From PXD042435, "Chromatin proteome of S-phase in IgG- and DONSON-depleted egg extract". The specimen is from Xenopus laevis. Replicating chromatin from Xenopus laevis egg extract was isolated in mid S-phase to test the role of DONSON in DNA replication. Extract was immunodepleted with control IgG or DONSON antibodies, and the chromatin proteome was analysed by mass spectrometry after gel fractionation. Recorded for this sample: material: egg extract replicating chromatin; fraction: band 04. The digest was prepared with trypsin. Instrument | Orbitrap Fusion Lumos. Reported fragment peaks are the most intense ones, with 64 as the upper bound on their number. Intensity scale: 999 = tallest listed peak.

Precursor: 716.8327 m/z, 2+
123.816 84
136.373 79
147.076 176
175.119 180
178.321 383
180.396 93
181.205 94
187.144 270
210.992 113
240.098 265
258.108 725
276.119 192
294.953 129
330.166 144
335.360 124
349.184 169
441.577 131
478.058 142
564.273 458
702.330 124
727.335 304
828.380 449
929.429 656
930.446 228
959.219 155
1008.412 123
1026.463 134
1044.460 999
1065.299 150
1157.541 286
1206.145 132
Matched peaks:
mz,ion
175.119,y(1)+
349.184,y(3)+
564.273,y(5)+
727.335,y(6)+
828.380,y(7)+
929.429,y(8)+
1044.460,y(9)+
1157.541,y(10)+
276.119,b(3)+
258.108,b(3)-H2O+
147.076,a(2)+
330.166,internal TLD
Interpretation: SSTLDTTYSQSSR
Estimated probability: 0.99
Mods: none
Molecular formula: C57H93N17O26
Calculated mass: 1431.6478 Da
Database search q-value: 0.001
Order not fixed by the main ion series: S1-T3, S9-Q10